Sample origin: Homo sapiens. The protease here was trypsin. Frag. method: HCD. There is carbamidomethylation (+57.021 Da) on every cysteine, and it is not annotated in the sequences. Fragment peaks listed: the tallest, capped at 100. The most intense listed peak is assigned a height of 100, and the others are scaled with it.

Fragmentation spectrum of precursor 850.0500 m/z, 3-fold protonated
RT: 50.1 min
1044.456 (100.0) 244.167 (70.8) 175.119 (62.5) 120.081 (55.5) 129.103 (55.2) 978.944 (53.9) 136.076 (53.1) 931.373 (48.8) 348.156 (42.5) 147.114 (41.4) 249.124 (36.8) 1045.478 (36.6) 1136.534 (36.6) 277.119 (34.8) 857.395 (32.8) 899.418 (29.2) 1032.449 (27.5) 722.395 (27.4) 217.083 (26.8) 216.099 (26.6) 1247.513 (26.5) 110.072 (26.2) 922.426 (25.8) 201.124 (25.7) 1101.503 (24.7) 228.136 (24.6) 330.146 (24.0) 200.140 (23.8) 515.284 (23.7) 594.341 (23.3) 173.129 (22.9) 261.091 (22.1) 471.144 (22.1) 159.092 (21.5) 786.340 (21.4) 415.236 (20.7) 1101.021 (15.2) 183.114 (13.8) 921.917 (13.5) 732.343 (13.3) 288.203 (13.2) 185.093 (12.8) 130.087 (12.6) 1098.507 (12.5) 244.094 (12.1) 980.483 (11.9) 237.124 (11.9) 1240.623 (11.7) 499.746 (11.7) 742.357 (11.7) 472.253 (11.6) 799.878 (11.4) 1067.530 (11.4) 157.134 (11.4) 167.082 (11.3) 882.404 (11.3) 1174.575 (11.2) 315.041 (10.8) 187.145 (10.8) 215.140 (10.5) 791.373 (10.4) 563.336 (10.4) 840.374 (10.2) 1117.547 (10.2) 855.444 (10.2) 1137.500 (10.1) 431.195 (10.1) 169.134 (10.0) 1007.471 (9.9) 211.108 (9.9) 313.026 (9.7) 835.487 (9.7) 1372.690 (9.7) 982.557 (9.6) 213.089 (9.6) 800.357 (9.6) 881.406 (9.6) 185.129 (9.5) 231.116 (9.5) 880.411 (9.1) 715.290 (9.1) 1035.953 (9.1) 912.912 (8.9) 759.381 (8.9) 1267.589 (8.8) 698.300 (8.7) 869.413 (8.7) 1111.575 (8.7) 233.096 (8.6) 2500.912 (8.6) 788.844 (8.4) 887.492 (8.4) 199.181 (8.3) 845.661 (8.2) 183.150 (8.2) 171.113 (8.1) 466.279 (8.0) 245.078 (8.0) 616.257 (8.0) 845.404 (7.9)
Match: EFAIMNEDQDDEEFLQQYRK
Estimated confidence: 99%
Mods: none
Theoretical neutral mass: 2547.1224 Da
Mass error: +2.3 ppm
Taxon: Homo sapiens
Observed mass: 2547.128 Da
Labelled peaks:
  1044.456 y16^2
  120.081 immonium F
  129.103 y1-H2O
  978.944 y15^2
  136.076 immonium Y
  348.156 b3
  147.114 y1
  249.124 a2
  1136.534 y18^2
  277.119 b2
  857.395 y13^2
  722.395 y5
  922.426 y14^2+i
  330.146 b3-H2O
  594.341 y4
  921.917 y14^2
  130.087 y1-NH3
  1240.623 y9
  799.878 y12^2
  791.373 y12-NH3^2
  835.487 y6
  982.557 y7
  1035.953 y16-NH3^2
  912.912 y14-H2O^2
  1111.575 y8
  466.279 y3